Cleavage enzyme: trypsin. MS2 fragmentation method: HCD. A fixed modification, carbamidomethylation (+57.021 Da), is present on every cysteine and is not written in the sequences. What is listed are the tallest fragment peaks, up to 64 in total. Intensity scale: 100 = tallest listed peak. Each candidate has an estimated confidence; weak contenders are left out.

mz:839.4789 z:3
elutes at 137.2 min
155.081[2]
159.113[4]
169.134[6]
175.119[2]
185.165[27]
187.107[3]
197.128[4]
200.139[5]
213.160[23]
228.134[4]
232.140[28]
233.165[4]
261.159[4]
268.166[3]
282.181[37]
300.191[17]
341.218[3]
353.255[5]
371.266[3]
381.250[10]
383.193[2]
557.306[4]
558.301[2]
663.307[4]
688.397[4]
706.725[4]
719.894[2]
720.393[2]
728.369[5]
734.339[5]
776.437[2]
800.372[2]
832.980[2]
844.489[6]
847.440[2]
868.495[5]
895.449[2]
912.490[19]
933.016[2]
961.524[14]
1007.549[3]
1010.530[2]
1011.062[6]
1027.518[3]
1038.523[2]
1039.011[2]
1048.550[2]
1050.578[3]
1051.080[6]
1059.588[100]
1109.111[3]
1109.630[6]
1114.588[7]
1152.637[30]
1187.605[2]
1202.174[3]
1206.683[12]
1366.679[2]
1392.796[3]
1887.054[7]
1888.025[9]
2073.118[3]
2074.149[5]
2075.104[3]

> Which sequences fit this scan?
1. IVSVPVGEALLGRVVDALGNPIDGR - 99%

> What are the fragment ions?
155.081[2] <n/a>
159.113[4] <internal-VS-CO>
169.134[6] <internal-VP-CO>
175.119[2] <y_1>
185.165[27] <a_2>
187.107[3] <internal-VS>
197.128[4] <internal-VP>
200.139[5] <n/a>
213.160[23] <b_2>
228.134[4] <n/a>
232.140[28] <y_2>
233.165[4] <n/a>
261.159[4] <n/a>
268.166[3] <n/a>
282.181[37] <b_3-H2O>
300.191[17] <b_3>
341.218[3] <n/a>
353.255[5] <n/a>
371.266[3] <n/a>
381.250[10] <b_4-H2O>
383.193[2] <internal-PVGE>
557.306[4] <y_5>
558.301[2] <n/a>
663.307[4] <n/a>
688.397[4] <n/a>
706.725[4] <n/a>
719.894[2] <y_14^2>
720.393[2] <y_14^2 iso1>
728.369[5] <y_7>
734.339[5] <n/a>
776.437[2] <y_15^2>
800.372[2] <n/a>
832.980[2] <y_16^2>
844.489[6] <n/a>
847.440[2] <n/a>
868.495[5] <y_17^2>
895.449[2] <n/a>
912.490[19] <y_9>
933.016[2] <y_18^2>
961.524[14] <y_19^2>
1007.549[3] <n/a>
1010.530[2] <n/a>
1011.062[6] <y_20^2>
1027.518[3] <y_10>
1038.523[2] <n/a>
1039.011[2] <n/a>
1048.550[2] <n/a>
1050.578[3] <y_21-H2O^2>
1051.080[6] <y_21-NH3^2>
1059.588[100] <y_21^2>
1109.111[3] <n/a>
1109.630[6] <n/a>
1114.588[7] <n/a>
1152.637[30] <y_23^2>
1187.605[2] <n/a>
1202.174[3] <y_24^2>
1206.683[12] <n/a>
1366.679[2] <n/a>
1392.796[3] <n/a>
1887.054[7] <n/a>
1888.025[9] <n/a>
2073.118[3] <n/a>
2074.149[5] <n/a>
2075.104[3] <n/a>

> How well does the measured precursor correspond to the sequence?
Theoretical m/z = 839.4780, thus error = +1.1 ppm.

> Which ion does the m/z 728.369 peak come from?
m/z: 728.369 | Ion: y_7 | Description: the last 7 residues (GNPIDGR), charge 1+

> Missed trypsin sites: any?
Missed sites: 1, after R13.